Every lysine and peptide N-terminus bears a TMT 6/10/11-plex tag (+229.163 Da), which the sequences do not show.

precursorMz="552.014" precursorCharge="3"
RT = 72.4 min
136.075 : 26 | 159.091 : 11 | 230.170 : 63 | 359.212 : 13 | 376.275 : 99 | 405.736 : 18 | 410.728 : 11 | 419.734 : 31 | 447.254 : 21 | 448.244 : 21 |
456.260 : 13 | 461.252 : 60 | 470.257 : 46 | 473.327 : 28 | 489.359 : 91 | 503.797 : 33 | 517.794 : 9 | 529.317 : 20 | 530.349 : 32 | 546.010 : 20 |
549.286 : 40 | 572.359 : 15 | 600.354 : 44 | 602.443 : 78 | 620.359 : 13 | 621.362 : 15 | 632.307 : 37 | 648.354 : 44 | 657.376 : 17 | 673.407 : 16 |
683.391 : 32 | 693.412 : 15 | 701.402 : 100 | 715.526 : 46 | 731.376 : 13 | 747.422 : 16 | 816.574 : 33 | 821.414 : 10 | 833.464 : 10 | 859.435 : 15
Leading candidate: ELGATHTLLLK
Reliability: very high, 99%
Alternative assignments: none in contention
Chemical formula: C70[13C]8H134N16[15N]2O20
Calculated monoisotopic mass: 1653.0231 Da
Explained intensity: 65%
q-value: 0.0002
Protein match: Sorbitol dehydrogenase (Sord1, Q960H1)
Location: 211-221
Observed mass: 1653.020 Da
Residues the ladder does not order: L2-G3
Peak identities:
230.170 whole tag
359.212 b1
376.275 y1
410.728 b6-18^2
419.734 b6^2
461.252 b7-18^2
470.257 b7^2
489.359 y2
517.794 b8-18^2
529.317 b3
546.010 precursor-18^3
572.359 a4
600.354 b4
602.443 y3
673.407 a5
683.391 b5-18
701.402 b5
715.526 y4
816.574 y5
Apparently also in the isolation window: FGDVVSQYGPK (3+), giving y2 473.327, y3 530.349, b3 549.286, b4 648.354, y4 693.412, b5 747.422

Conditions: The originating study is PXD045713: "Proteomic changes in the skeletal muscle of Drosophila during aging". The sample was sourced from Drosophila melanogaster. The sample: run type: fraction series; strain: w1118; material: thorax (skeletal muscle), male; mixed conditions: age 1 week and 8 weeks; fraction: 1. Cleaved with trypsin. The fragmentation method was HCD, and the measurements were made on Orbitrap Fusion.